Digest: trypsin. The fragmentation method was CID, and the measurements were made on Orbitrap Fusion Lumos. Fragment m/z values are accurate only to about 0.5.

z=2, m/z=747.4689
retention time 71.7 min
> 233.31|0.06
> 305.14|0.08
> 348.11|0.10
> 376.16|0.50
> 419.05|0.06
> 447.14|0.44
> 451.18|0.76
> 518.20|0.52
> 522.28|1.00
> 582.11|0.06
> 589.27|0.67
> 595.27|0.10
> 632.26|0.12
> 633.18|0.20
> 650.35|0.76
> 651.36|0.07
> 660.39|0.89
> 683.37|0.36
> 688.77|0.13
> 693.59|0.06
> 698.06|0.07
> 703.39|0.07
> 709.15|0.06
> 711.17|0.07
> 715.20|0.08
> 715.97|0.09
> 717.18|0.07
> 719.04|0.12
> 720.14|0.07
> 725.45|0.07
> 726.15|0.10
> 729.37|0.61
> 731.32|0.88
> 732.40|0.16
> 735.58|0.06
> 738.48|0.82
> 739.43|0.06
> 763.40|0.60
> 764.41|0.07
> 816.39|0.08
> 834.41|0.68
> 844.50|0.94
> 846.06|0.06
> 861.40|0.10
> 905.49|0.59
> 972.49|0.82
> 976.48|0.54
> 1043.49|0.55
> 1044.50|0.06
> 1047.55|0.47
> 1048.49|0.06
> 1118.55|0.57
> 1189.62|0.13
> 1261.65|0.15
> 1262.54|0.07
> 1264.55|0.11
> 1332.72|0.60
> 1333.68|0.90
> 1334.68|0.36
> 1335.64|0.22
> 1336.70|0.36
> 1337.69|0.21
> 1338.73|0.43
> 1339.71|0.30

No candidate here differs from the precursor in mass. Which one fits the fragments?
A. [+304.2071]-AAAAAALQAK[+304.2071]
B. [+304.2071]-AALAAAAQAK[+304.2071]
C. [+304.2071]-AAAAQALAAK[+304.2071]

Option A.

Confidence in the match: almost certain
Fragment matches: 522.28 -> y2; 844.50 -> b7; 660.39 -> b5; 731.32 -> b6; 738.48 -> p-18^2+; 972.49 -> b8; 451.18 -> y1; 650.35 -> y3; 834.41 -> y5; 589.27 -> b4; 763.40 -> y4; 905.49 -> y6; 1118.55 -> y9; 1043.49 -> b9; 976.48 -> y7; 518.20 -> b3; 376.16 -> b1; 1047.55 -> y8; 447.14 -> b2; 732.40 -> b6 M+1; 632.26 -> y3-18 or a5; 348.11 -> a1; 651.36 -> y3 M+1; 764.41 -> y4 M+1; 703.39 -> a6; 1048.49 -> y8 M+1; 1044.50 -> b9 M+1